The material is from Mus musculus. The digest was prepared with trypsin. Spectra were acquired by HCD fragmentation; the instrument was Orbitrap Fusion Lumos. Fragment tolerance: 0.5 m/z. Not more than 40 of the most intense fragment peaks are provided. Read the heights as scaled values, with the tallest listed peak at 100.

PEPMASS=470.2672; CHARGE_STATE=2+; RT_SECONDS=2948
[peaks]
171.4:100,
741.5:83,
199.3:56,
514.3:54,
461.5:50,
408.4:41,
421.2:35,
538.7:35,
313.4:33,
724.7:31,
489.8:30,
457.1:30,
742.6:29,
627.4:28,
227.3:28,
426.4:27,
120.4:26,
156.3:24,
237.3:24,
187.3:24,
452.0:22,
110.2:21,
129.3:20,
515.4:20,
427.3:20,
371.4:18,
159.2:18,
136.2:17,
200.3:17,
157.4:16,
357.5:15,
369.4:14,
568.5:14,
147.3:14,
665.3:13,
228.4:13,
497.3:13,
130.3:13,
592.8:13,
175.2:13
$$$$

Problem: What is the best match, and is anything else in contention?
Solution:
* VVNLSSIAH (99%)

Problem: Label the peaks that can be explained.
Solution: 110.2 = immonium H | 156.3 = y1 | 171.4 = a2 | 199.3 = b2 | 227.3 = y2 | 313.4 = b3 | 371.4 = y7 2+ | 408.4 = b4-H2O | 421.2 = y8 2+ | 426.4 = b4 | 461.5 = parent-H2O 2+ | 514.3 = y5 | 515.4 = y5 M+1 | 627.4 = y6 | 741.5 = y7 | 742.6 = y7 M+1

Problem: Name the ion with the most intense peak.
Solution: The ion a2 gives the peak at m/z 171.4; it corresponds to the first 2 residues (VV), charge 1+, minus CO.

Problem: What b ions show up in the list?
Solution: b2, b3 and b4.

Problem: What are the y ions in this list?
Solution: y1, y2, y5, y6, y7 and y8.

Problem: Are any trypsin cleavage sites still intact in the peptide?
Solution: Missed sites: 0.